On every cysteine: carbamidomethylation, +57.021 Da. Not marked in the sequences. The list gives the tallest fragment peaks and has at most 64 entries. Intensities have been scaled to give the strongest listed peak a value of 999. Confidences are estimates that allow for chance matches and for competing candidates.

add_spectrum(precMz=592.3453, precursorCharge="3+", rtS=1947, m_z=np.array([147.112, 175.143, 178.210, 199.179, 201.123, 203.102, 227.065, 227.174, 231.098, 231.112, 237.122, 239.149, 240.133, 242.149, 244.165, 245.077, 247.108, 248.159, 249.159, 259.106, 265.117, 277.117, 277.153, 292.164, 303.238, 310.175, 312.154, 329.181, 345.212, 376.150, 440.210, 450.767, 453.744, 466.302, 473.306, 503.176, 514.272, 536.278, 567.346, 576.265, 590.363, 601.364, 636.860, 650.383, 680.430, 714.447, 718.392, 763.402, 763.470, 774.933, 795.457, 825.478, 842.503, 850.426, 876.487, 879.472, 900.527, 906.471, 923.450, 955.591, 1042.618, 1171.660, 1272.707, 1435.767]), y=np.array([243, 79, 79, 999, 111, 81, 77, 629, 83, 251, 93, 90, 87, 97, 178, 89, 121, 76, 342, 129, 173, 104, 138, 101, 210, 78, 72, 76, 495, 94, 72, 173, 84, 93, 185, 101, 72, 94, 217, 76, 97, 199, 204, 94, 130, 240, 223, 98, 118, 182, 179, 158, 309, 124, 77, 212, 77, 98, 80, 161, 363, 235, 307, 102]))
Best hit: ILIYTESLQIQKPTK
Match confidence: confident
Alternatives: -
Molecular formula: C82H139N19O24
Monoisotopic mass: 1774.0240 Da
Bond coverage: 13 of 14
Precursor neutral mass: 1774.014 Da
Residues the ladder does not order: none
What each peak is: 147.112 y1 | 199.179 a2 | 201.123 internal-SL | 203.102 internal-TE-CO | 227.174 b2 | 231.098 internal-TE | 237.122 internal-YT-CO | 242.149 internal-LQ | 247.108 internal-YT-H2O | 248.159 y2 | 249.159 internal-IY-CO | 265.117 internal-YT | 277.153 internal-IY | 329.181 internal-SLQ | 345.212 y3 | 473.306 y4 | 601.364 y5 | 636.860 y11++ | 714.447 y6 | 718.392 y12++ | 774.933 y13++ | 825.478 y7-NH3 | 842.503 y7 | 955.591 y8 | 1042.618 y9 | 1171.660 y10 | 1272.707 y11 | 1435.767 y12

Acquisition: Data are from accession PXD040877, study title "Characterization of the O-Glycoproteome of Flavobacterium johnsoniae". The sample analysed here came from Flavobacterium johnsoniae UW101. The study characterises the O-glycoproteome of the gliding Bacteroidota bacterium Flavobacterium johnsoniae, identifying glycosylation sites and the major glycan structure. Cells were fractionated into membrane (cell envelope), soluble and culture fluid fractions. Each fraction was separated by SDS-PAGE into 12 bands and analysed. Experimental condition: strain: UW101; material: soluble fraction; extract: SDS-PAGE gel bands, trypsin digest. The protein sample was treated with trypsin for digestion. Spectra from Orbitrap Fusion Lumos.